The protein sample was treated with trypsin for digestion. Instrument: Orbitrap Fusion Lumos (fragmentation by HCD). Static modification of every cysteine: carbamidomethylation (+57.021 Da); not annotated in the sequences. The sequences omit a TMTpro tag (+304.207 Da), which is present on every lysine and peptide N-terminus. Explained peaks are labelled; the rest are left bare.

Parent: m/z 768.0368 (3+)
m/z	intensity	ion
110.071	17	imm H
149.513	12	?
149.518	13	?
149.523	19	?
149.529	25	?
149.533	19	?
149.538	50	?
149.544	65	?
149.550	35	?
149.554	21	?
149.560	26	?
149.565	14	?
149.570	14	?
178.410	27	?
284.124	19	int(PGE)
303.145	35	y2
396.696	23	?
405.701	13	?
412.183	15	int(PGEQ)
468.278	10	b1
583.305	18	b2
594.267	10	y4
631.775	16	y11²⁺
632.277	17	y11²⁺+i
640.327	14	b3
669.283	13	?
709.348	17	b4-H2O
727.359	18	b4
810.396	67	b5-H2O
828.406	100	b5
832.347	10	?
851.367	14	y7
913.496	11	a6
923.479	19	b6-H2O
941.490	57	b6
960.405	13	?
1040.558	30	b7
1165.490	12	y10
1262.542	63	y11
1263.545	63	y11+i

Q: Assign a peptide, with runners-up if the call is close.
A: YDGSTIVPGEQGAEYQHF (near certain, 99%)

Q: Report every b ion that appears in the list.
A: b1, b2, b3, b4, b5, b6 and b7.